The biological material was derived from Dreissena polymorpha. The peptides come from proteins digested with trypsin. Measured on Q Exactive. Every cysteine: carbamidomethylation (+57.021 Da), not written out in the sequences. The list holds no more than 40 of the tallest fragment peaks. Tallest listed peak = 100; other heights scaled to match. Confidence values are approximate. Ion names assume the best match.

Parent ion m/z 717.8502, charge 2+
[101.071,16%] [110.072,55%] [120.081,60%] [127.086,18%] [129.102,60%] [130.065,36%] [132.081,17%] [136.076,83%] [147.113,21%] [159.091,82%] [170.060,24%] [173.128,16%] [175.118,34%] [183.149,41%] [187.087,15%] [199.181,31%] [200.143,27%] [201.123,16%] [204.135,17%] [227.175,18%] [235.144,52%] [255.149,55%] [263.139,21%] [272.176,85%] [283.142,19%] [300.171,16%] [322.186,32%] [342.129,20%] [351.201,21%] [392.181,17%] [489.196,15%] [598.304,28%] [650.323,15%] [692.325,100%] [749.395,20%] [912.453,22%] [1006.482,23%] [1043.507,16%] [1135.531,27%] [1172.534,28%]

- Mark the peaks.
  y1 +K = 147.113 | y2 +G = 204.135 | y3 +F = 351.201 | y6 +PDE = 692.325 | y9 +SNL = 1006.482 | y10 +E = 1135.531 | b2 +WL = 300.171 | y1-H2O = 129.102 | a2 = 272.176 | PDE internal = 342.129 | PDEF internal = 489.196 | imm. F = 120.081 | imm. W = 159.091

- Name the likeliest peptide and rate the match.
    WLESNLPDEFGK (99%)